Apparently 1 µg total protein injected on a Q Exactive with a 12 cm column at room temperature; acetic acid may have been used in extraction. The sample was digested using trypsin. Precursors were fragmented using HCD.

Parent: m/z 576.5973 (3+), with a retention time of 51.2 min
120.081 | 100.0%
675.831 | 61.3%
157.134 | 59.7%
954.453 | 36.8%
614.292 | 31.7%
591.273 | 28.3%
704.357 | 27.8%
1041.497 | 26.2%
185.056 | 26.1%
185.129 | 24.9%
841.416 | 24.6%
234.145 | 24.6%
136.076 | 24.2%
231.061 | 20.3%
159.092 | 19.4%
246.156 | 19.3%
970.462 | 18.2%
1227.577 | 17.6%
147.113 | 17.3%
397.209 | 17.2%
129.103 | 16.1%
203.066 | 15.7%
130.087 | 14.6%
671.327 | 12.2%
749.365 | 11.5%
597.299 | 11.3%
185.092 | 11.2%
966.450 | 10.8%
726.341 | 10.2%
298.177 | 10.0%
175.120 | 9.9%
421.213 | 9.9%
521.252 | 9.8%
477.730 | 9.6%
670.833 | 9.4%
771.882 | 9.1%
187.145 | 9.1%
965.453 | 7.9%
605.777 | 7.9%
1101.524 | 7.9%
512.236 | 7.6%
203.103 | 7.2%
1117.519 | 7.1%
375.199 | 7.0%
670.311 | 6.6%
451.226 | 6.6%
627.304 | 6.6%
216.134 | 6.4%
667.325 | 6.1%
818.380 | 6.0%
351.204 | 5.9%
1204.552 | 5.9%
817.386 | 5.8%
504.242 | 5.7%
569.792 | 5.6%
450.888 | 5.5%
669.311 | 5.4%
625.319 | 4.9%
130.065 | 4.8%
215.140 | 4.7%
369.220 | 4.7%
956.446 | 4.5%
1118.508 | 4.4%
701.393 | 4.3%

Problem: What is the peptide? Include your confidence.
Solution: DDFPDRLDELDYSK
Conf.: 0.99

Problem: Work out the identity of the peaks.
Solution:
m/z 120.08: F immonium
m/z 129.10: y1-H2O
m/z 130.09: y1-NH3
m/z 136.08: Y immonium
m/z 147.11: y1
m/z 203.07: a2
m/z 216.13: y2-H2O
m/z 231.06: b2
m/z 234.15: y2
m/z 397.21: y3
m/z 450.89: y11 3+
m/z 451.23: y11 3+ 13C
m/z 512.24: y4
m/z 569.79: y9 2+
m/z 597.30: internal PDRLD
m/z 625.32: y5
m/z 627.30: y10 2+
m/z 675.83: y11 2+
m/z 726.34: internal PDRLDE
m/z 749.37: y12 2+
m/z 965.45: y8-NH3